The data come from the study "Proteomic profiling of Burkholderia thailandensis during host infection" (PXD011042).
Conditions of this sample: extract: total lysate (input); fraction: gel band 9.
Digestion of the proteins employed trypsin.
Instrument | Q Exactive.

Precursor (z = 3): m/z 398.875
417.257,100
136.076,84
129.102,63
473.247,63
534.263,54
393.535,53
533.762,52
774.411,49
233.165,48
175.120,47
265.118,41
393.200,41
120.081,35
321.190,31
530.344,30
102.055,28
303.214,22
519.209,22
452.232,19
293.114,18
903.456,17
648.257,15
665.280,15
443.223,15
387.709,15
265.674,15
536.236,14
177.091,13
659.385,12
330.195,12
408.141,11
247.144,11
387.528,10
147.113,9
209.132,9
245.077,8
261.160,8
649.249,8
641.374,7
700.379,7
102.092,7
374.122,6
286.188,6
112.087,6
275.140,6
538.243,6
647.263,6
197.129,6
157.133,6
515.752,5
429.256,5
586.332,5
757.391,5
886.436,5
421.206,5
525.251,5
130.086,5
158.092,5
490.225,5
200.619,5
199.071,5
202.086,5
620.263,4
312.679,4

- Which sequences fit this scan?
  KYEDEINKR (confidence 0.99)

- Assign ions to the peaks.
  102.055 is Imm-E; 112.087 is Imm-R-NH3; 136.076 is Imm-Y; 158.092 is y1-NH3+; 175.120 is y1+; 200.619 is y3-NH3++; 209.132 is y3++; 245.077 is int. ED; 265.118 is int. YE-CO; 265.674 is y4++; 275.140 is b2-NH3+; 286.188 is y2-NH3+; 293.114 is int. YE; 303.214 is y2+; 321.190 is y5-H2O++; 330.195 is y5++; 374.122 is int. EDE; 387.709 is y6++; 393.200 is precursor-NH3+++; 393.535 is precursor-NH3+++ M+1; 408.141 is int. YED; 417.257 is y3+; 421.206 is b3+; 443.223 is y7-H2O++; 452.232 is y7++; 519.209 is b4-NH3+; 525.251 is y8-NH3++; 530.344 is y4+; 533.762 is y8++; 534.263 is y8++ M+1; 536.236 is b4+; 641.374 is y5-H2O+; 647.263 is b5-H2O+; 648.257 is b5-NH3+; 659.385 is y5+; 665.280 is b5+; 757.391 is y6-NH3+; 774.411 is y6+; 886.436 is y7-NH3+; 903.456 is y7+

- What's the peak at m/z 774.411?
  You are looking at y6+ at m/z 774.411, which corresponds to the last 6 residues (DEINKR), charge 1+.

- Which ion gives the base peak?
  The signal at m/z 417.257 is annotated y3+: the last 3 residues (NKR), charge 1+.

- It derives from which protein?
  Keratin, type II cytoskeletal 5 (KRT5, P13647, Homo sapiens), residues 257 to 265; the same sequence is also encoded elsewhere (other genes: 9).

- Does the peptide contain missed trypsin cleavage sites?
  2 skipped, after K1 and K8.